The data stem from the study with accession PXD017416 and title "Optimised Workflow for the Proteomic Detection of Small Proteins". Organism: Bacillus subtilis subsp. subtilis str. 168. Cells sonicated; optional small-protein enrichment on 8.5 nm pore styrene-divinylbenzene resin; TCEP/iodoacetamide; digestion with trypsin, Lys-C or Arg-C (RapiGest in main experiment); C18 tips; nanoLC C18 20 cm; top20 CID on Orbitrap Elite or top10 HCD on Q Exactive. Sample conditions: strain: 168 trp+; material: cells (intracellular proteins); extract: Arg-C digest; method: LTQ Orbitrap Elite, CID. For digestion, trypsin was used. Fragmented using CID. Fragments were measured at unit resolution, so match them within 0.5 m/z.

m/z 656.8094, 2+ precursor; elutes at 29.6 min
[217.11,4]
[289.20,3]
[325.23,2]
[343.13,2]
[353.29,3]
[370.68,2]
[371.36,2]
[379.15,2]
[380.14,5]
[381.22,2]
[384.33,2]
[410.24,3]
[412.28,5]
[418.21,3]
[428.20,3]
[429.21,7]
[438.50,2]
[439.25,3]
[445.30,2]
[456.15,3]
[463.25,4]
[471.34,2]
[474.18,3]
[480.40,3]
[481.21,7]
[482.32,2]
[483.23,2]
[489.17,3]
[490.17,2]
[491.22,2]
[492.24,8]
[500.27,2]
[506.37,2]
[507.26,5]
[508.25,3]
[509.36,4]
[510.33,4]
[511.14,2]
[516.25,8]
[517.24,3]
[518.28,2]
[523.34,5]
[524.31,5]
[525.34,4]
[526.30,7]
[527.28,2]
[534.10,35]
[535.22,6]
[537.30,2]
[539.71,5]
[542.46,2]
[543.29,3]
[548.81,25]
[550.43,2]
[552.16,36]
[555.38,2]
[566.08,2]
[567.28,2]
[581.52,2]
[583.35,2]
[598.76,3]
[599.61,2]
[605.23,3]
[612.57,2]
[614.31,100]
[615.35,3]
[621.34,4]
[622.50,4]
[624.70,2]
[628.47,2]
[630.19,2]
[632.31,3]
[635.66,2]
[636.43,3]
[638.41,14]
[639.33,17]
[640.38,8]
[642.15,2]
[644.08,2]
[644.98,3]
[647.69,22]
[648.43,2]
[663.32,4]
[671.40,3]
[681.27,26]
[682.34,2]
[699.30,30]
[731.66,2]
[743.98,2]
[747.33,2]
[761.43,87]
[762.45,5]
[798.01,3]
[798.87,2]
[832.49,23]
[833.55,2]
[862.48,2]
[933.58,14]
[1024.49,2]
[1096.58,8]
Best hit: SEYTAFPVENR - confident, 99%
Formula: C58H85N15O20; Calculated mass: 1311.6095 Da; Share of listed intensity explained: 59%; Cleavages seen: 7 of 10; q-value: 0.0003; Termini: one end was not made by the enzyme
Peak assignments: y2 +NR 289.20 | y3 +E 418.21 | y5 +PV 614.31 | y6 +F 761.43 | y7 +A 832.49 | y8 +T 933.58 | y9 +Y 1096.58 | y9++ 548.81 | b2 +SE 217.11 | b3 +Y 380.14 | b4 +T 481.21 | b5 +A 552.16 | b6 +F 699.30 | b9 +PVE 1024.49 | b4-H2O 463.25 | b6-H2O 681.27 | precursor-H2O++ 647.69 | b3 isotope 381.22 | b4 isotope 482.32 | y5 isotope 615.35 | b6-H2O isotope 682.34 | y6 isotope 762.45 | y7 isotope 833.55